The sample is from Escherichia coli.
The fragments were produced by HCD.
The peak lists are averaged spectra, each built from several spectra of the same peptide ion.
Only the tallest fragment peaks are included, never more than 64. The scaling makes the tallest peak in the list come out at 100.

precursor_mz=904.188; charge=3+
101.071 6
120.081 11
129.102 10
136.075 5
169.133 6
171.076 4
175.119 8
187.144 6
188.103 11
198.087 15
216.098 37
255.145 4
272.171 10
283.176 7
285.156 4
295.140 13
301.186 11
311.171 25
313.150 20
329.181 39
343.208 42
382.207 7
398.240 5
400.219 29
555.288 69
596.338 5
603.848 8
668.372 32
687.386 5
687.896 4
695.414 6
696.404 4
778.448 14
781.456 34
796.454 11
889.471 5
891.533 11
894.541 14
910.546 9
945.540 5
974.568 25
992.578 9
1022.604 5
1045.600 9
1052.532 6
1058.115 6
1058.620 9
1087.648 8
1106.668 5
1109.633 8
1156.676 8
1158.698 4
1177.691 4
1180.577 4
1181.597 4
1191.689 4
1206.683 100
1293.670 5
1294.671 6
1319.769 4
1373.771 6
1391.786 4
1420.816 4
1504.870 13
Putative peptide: NTIAPVPKPGTTITIPSQLLLPDAPR (0.99)
Matched intensity: 76%
Source protein: Probable L,D-transpeptidase YnhG (ynhG, P76193)
Position in protein: 70-95
Order not shown by the fragments: N1-T2, P5-V6, P7-K8, P9-I13, P22-D23
Fragment matches:
101.07	immonium Q
175.12	y1
188.10	a2
198.09	b2-H2O
216.10	b2
255.15	y2-NH3
272.17	y2
283.18	int KPG
295.14	int PSQ-H2O
301.19	a3
311.17	b3-H2O
313.15	int PSQ
329.18	b3
343.21	y3
382.21	b4-H2O
400.22	b4
555.29	y5
596.34	b6
603.85	y11(2+)
668.37	y6
687.39	b14-H2O(2+)
687.90	b14-H2O(2+) M+1
696.40	b14(2+)
781.46	y7
894.54	y8
945.54	y18(2+)
1022.60	y9
1058.12	y20(2+)
1058.62	y20(2+) M+1
1109.63	y10
1191.69	y23(2+)
1206.68	y11
1319.77	y12
1373.77	b14-H2O
1391.79	b14
1420.82	y13
1504.87	b15